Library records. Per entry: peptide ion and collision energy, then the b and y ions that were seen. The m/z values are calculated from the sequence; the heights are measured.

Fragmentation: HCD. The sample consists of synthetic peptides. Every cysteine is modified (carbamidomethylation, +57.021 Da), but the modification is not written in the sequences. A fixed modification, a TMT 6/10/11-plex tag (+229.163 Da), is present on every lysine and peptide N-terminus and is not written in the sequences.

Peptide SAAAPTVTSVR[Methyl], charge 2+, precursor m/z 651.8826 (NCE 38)
189.13 (100.0)[y1] 288.20 (8.0)[y2] 317.20 (44.0)[b1] 375.24 (5.0)[y3] 387.23 (3.0)[y7^2]
388.24 (41.0)[b2] 459.28 (65.0)[b3] 476.28 (5.0)[y4] 530.31 (94.0)[b4] 575.35 (2.0)[y5]
676.40 (2.0)[y6] 728.41 (22.0)[b6] 773.45 (27.0)[y7] 827.48 (11.0)[b7] 844.49 (10.0)[y8]
915.53 (8.0)[y9] 928.53 (2.0)[b8] 986.56 (5.0)[y10] 1015.56 (4.0)[b9]

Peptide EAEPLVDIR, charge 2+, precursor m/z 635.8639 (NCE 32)
175.12 (25.0)[y1] 288.20 (100.0)[y2] 359.21 (14.0)[b1] 430.25 (7.0)[b2] 559.29 (21.0)[b3]

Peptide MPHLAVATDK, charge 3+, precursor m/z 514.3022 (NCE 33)
296.68 (1.0)[y3^2] 298.16 (86.0)[b3^2] 354.71 (67.0)[b4^2] 361.21 (8.0)[b1] 376.28 (21.0)[y1]
390.23 (100.0)[b5^2] 439.76 (20.0)[b6^2] 458.26 (5.0)[b2] 475.28 (6.0)[b7^2] 491.30 (14.0)[y2]
592.35 (31.0)[y3] 595.32 (35.0)[b3] 663.39 (40.0)[y4] 708.41 (2.0)[b4] 762.46 (19.0)[y5]
779.44 (2.0)[b5] 833.49 (13.0)[y6] 946.58 (1.0)[y7]

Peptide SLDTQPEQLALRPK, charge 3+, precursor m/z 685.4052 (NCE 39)
237.17 (6.0)[y2^2] 317.20 (36.0)[b1] 371.76 (4.0)[y4^2] 376.28 (26.0)[y1] 407.28 (5.0)[y5^2]
430.29 (18.0)[b2] 463.82 (5.0)[y6^2] 473.33 (100.0)[y2] 527.85 (36.0)[y7^2] 545.31 (92.0)[b3]
629.43 (7.0)[y3] 640.90 (62.0)[y9^2] 646.36 (31.0)[b4] 704.93 (8.0)[y10^2] 742.51 (9.0)[y4]
755.45 (44.0)[y11^2] 774.42 (90.0)[b5] 791.44 (15.0)[b12^2] 812.96 (8.0)[y12^2] 813.55 (12.0)[y5]
869.51 (15.0)[y13^2] 926.63 (8.0)[y6] 1000.51 (21.0)[b7] 1054.69 (11.0)[y7] 1128.57 (6.0)[b8]
1280.79 (62.0)[y9]